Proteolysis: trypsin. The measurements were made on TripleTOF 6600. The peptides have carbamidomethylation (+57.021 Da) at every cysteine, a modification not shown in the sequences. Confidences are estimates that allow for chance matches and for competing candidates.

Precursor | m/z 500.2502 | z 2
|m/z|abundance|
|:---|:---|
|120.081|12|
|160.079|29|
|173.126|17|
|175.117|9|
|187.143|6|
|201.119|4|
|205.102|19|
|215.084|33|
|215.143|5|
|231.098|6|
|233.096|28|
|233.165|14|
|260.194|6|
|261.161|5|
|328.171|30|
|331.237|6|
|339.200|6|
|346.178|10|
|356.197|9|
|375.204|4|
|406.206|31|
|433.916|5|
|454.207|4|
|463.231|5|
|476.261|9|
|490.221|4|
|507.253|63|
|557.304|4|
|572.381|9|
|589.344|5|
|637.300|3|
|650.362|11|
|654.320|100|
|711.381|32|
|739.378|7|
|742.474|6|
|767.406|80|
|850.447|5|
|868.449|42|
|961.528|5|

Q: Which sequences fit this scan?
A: MTLFTGSSR
Confidence: almost certain

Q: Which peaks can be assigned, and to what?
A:
654.32 → y6+
767.41 → y7+
507.25 → y5+
868.45 → y8+
215.08 → b2-H2O+
406.21 → y4+
328.17 → b3-H2O+
233.10 → b2+
205.10 → a2+
233.17 → internal LF-CO
120.08 → immonium F
346.18 → b3+
175.12 → y1+
261.16 → internal LF
850.45 → y8-H2O+
375.20 → y7-H2O++
490.22 → y5-NH3+
637.30 → y6-NH3+

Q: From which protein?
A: Delta-1-pyrroline-5-carboxylate dehydrogenase 12A1, mitochondrial (LOC101490107, A0A1S2YRI8), residues 275 to 283.

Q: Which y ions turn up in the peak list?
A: y1, y4, y5, y6, y7 and y8.

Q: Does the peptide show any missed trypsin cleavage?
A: None.

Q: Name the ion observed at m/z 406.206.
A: The peak at m/z 406.206 is assigned to y4+, which represents the last 4 residues (GSSR), charge 1+.